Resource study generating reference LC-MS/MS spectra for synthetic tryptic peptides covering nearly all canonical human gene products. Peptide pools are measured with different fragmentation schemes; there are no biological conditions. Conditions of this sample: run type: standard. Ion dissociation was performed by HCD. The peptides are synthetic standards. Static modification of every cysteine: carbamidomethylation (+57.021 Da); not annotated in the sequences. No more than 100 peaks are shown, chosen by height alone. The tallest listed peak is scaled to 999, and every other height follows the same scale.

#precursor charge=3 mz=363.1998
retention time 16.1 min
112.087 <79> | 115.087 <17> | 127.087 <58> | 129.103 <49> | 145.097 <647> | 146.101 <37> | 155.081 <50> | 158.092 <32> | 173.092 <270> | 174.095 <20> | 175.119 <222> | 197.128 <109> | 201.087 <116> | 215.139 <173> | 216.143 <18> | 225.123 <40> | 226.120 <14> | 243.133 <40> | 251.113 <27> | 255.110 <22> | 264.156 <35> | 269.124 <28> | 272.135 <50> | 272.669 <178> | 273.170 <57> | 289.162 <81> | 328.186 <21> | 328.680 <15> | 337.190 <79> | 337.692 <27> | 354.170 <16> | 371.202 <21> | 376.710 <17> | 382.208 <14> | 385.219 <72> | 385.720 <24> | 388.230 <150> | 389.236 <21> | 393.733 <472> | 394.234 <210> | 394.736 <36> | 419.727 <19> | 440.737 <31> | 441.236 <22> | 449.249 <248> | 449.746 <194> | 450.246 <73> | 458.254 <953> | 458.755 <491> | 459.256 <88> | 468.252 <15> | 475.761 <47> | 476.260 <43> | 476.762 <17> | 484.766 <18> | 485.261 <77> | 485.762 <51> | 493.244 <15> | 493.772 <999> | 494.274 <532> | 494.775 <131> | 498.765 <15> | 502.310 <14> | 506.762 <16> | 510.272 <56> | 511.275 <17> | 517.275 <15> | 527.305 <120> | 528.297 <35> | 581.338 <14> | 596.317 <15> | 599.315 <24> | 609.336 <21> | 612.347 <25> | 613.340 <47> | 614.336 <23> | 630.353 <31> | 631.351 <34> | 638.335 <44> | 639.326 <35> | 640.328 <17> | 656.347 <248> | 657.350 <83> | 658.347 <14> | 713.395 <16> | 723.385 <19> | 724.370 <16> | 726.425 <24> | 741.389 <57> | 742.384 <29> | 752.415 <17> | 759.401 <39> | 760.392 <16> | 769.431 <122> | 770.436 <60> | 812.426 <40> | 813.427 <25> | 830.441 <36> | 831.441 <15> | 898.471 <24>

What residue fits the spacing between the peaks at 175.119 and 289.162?
Observed difference: 114.043. Matching residue: asparagine (N). Residue mass: 114.043.

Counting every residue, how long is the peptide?
Peptide length = 9 residues.

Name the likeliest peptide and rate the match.
1) TAELERVNR (prob. 0.99)

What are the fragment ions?
112.087,imm R-NH3
145.097,a2
146.101,a2 iso1
155.081,b2-H2O
158.092,y1-NH3
173.092,b2
174.095,b2 iso1
175.119,y1
201.087,AE internal
215.139,EL-CO internal
216.143,EL-CO internal iso1
225.123,EL-H2O internal
243.133,EL internal
264.156,y4-NH3^2
272.135,y2-NH3
272.669,y4^2
273.170,y4^2 iso1
289.162,y2
328.186,y5-H2O^2
328.680,y5-NH3^2
337.190,y5^2
337.692,y5^2 iso1
371.202,y3-NH3
385.219,y6-NH3^2
385.720,y6-NH3^2 iso1
388.230,y3
389.236,y3 iso1
393.733,y6^2
394.234,y6^2 iso1
394.736,y6^2 iso2
449.249,y7-H2O^2
449.746,y7-H2O^2 iso1
450.246,y7-H2O^2 iso2
458.254,y7^2
458.755,y7^2 iso1
459.256,y7^2 iso2
484.766,y8-H2O^2
485.261,y8-NH3^2
485.762,y8-NH3^2 iso1
493.772,y8^2
494.274,y8^2 iso1
494.775,y8^2 iso2
527.305,y4-NH3
656.347,y5-NH3
657.350,y5-NH3 iso1
769.431,y6-NH3
770.436,y6-NH3 iso1
898.471,y7-NH3

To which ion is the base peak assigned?
mz=493.772; ion=y8^2; description=the last 8 residues (AELERVNR), charge 2+

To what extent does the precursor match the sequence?
Theoretical m/z 363.2000; mass error -0.6 ppm.